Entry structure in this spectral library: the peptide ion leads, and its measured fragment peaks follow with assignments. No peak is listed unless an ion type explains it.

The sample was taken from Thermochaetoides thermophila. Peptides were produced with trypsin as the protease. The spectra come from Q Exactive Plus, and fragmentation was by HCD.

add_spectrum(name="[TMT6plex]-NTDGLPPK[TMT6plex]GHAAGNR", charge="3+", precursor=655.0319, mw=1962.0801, masses=[175.118, 230.169, 344.212, 417.217, 488.256, 560.285, 568.829, 608.842, 617.305, 617.353, 625.316, 641.382, 649.029, 649.359, 669.893, 682.333, 702.403, 730.391, 738.423, 750.915, 759.922, 760.421, 773.938, 810.445, 810.945, 894.980, 1136.650, 1233.700], heights=[160, 215, 100, 43, 66, 489, 71, 137, 257, 999, 74, 149, 285, 513, 76, 158, 879, 615, 100, 44, 66, 87, 106, 67, 96, 174, 166, 163], ion=["y1", "cleaved tag", "b1", "y4", "y5", "b3", "y9(2+)", "y10-17(2+)", "b4", "y10(2+)", "y6", "b8(2+)", "precursor-18(3+)", "precursor-17(3+)", "b9(2+)", "y7", "y12(2+)", "b5", "b10(2+)", "y13-18(2+)", "y13(2+)", "y13(2+) iso1", "b11(2+)", "y14(2+)", "y14(2+) iso1", "b14(2+)", "y9", "y10"])
Reliability: near certain, 99%

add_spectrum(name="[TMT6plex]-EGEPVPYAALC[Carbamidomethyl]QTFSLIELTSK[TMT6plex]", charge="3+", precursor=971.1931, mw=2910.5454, masses=[120.080, 215.137, 230.169, 233.128, 261.122, 274.121, 289.095, 332.160, 372.132, 376.275, 390.143, 403.197, 463.306, 517.277, 545.275, 564.353, 642.330, 677.436, 713.400, 741.396, 788.468, 806.479, 919.566, 973.522, 1001.513, 1032.646, 1072.549, 1119.676, 1143.586, 1256.665, 1266.757, 1367.799, 1416.697, 1544.760], heights=[49, 43, 154, 53, 49, 36, 63, 159, 96, 303, 46, 97, 312, 39, 196, 380, 66, 254, 115, 999, 72, 485, 349, 41, 180, 154, 240, 225, 347, 342, 118, 38, 113, 45], ion=["immonium F", "int LT", "cleaved tag", "int PY-28", "int PY", "int LC[Carbamidomethyl]", "int C[Carbamidomethyl]Q", "int PYA", "int C[Carbamidomethyl]QT-18", "y1", "int C[Carbamidomethyl]QT", "int PYAA", "y2", "a3", "b3", "y3", "b4", "y4", "a5", "b5", "y5-18", "y5", "y6", "a7", "b7", "y7", "b8", "y8", "b9", "b10", "y9", "y10", "b11", "b12"])
Reliability: very likely, 90%

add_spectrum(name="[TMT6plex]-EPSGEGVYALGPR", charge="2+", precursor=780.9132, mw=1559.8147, masses=[136.075, 155.081, 175.118, 230.169, 255.144, 272.171, 312.166, 329.192, 331.217, 359.212, 425.249, 442.274, 456.264, 513.313, 527.243, 543.294, 601.810, 676.376, 701.366, 729.359, 771.907, 786.381, 832.467, 857.455, 885.450, 1018.530, 1048.513, 1105.561, 1119.549, 1184.603, 1185.596, 1202.613, 1232.635, 1289.653], heights=[45, 19, 37, 277, 74, 157, 128, 37, 300, 620, 32, 19, 18, 29, 20, 24, 30, 39, 21, 69, 95, 83, 146, 30, 139, 62, 89, 87, 126, 29, 32, 999, 72, 53], ion=["immonium Y", "int GP", "y1", "cleaved tag", "y2-17", "y2", "y3-17", "y3", "a1", "b1", "y4-17", "y4", "b2", "y5", "int PSGEGV", "b3", "y12(2+)", "y6", "a5", "b5", "precursor-18(2+)", "b6", "y8", "a7", "b7", "y10", "b8", "y11", "b9", "y12-18", "y12-17", "y12", "b10", "b11"])
Reliability: near certain, 99%

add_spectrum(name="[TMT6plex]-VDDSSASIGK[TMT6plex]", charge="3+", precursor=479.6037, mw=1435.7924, masses=[141.065, 159.076, 173.128, 201.123, 230.170, 273.693, 329.237, 376.274, 433.296, 444.264, 546.380, 559.291, 615.403, 618.326, 628.313, 633.412, 646.323, 704.449, 705.361, 715.345, 733.355, 776.397, 786.383, 804.392, 863.429, 873.413, 891.424], heights=[10, 15, 99, 18, 77, 16, 29, 104, 999, 59, 141, 148, 11, 10, 75, 145, 135, 18, 58, 213, 243, 60, 31, 158, 45, 243, 161], ion=["int SA-18", "int SA", "int SI-28", "int SI", "cleaved tag", "y3(2+)", "b1", "y1", "y2", "b2", "y3", "b3", "y4-18", "a4", "b4-18", "y4", "b4", "y5", "a5", "b5-18", "b5", "a6", "b6-18", "b6", "a7", "b7-18", "b7"])
Reliability: near certain, 99%

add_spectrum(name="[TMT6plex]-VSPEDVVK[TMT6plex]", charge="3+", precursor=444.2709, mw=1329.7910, masses=[171.149, 187.107, 199.107, 199.144, 215.102, 227.102, 230.170, 238.175, 301.243, 324.117, 329.238, 342.128, 359.248, 376.275, 388.275, 398.259, 416.270, 429.160, 475.343, 574.411, 614.369, 642.364, 689.439, 739.378, 757.391, 828.462, 856.457], heights=[27, 64, 11, 12, 14, 29, 165, 21, 48, 15, 138, 59, 13, 768, 23, 65, 450, 14, 762, 74, 45, 173, 84, 39, 999, 15, 89], ion=["int VV-28", "int DV-28", "int PE-28", "int VV", "int DV", "int PE", "cleaved tag", "y2(2+)", "a1", "int PED-18", "b1", "int PED", "y1-17", "y1", "a2", "b2-18", "b2", "int SPED", "y2", "y3", "a4", "b4", "y4", "b5-18", "b5", "a6", "b6"])
Reliability: near certain, 99%

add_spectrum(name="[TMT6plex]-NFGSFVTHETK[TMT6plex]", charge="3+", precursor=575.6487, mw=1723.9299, masses=[110.071, 120.081, 211.119, 230.170, 239.113, 249.097, 267.108, 344.212, 363.210, 368.155, 372.215, 376.275, 413.733, 422.739, 477.322, 491.282, 548.301, 551.286, 560.291, 569.646, 588.354, 606.365, 617.323, 624.813, 635.334, 725.412, 743.424, 754.407, 764.392, 782.402, 826.459, 844.471, 853.476, 881.470, 954.525, 964.508, 982.518], heights=[534, 219, 35, 227, 114, 35, 78, 59, 46, 43, 390, 267, 45, 142, 770, 41, 81, 38, 64, 204, 128, 999, 129, 124, 486, 35, 411, 174, 65, 786, 40, 314, 98, 499, 48, 197, 448], ion=["immonium H", "immonium F", "int TH-28", "cleaved tag", "int TH", "int HE-18", "int HE", "b1", "y4-18(2+)", "int THE", "y4(2+)", "y1", "y5-18(2+)", "y5(2+)", "y2", "b2", "b3", "b8-18(2+)", "b8(2+)", "precursor-18(3+)", "y3-18", "y3", "b4-18", "b9(2+)", "b4", "y4-18", "y4", "a5", "b5-18", "b5", "y5-18", "y5", "a6", "b6", "a7", "b7-18", "b7"])
Reliability: near certain, 99%